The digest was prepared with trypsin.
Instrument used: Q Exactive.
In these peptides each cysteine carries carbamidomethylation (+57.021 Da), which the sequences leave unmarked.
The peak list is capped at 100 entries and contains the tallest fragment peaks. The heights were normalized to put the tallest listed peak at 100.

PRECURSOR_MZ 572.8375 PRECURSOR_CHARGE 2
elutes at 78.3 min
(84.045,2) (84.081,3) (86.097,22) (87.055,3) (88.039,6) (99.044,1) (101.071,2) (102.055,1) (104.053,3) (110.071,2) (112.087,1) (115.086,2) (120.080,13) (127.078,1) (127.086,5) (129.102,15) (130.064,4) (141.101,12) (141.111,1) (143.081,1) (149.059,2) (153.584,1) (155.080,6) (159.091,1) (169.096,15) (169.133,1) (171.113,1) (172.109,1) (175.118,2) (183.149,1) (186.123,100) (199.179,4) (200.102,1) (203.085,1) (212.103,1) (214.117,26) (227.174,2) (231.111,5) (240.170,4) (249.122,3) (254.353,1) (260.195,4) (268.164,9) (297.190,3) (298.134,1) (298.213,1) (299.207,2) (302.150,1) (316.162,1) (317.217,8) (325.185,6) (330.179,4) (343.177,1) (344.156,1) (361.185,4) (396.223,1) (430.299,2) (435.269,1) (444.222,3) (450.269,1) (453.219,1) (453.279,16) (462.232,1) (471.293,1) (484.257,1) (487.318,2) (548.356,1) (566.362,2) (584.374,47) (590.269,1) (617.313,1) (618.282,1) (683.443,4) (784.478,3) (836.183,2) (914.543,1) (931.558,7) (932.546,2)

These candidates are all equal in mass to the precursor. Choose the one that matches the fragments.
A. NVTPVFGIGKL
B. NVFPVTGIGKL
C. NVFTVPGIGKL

Pick C, NVFTVPGIGKL.

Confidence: firm, 99%
Peak annotations: immonium K-NH3 = 84.081, immonium L/I = 86.097, a1 = 87.055, immonium F = 120.080, int. PG-CO = 127.086, int. PG = 155.080, int. GI = 171.113, a2 = 186.123, b2 = 214.117, int. FT-H2O = 231.111, int. FT = 249.122, y2 = 260.195, int. PGI = 268.164, y3-H2O = 299.207, y3 = 317.217, int. PGIG = 325.185, b3-H2O = 343.177, b3-NH3 = 344.156, b3 = 361.185, y4 = 430.299, b4-H2O = 444.222, int. PGIGK = 453.279, b4 = 462.232, y5 = 487.318, y6 = 584.374, y7 = 683.443, y9 = 931.558